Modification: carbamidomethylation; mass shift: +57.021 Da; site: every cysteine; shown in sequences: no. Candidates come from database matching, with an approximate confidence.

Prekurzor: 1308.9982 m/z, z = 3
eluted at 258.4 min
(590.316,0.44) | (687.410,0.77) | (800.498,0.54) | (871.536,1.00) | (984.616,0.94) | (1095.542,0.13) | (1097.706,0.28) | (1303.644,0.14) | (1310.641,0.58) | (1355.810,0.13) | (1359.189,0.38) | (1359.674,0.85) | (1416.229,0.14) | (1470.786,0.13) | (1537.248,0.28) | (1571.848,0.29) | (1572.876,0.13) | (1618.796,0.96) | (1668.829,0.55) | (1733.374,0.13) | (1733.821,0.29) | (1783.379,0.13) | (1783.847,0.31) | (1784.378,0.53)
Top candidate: VFLTEVYNEIGGRQENLDEFTDEEILALANNLKK - 90%
Mass error: -1.7 ppm; Bonds covered: 13 of 33; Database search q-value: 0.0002; Source protein: DNA-directed RNA polymerase subunit beta (rpoB, Q88QP2); Location: 1160-1193; Species: Pseudomonas putida
Ions assigned:
590.316,b5
687.410,y6
800.498,y7
871.536,y8
984.616,y9
1095.542,b9
1097.706,y10
1355.810,y12
1359.189,y24(2+)
1537.248,y27(2+)
1571.848,y14
1618.796,y28(2+)
1783.379,y31(2+)

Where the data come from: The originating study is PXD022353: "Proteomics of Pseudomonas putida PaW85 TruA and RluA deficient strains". The sample was prepared from Pseudomonas putida KT2440. Experimental condition: strain: PaW85 (KT2440 isogenic); material: whole cells; genotype: wild type; medium: M9 glucose + casamino acids; time: mid-log phase. The proteins had been digested by trypsin. What were the spectra measured on? LTQ Orbitrap XL.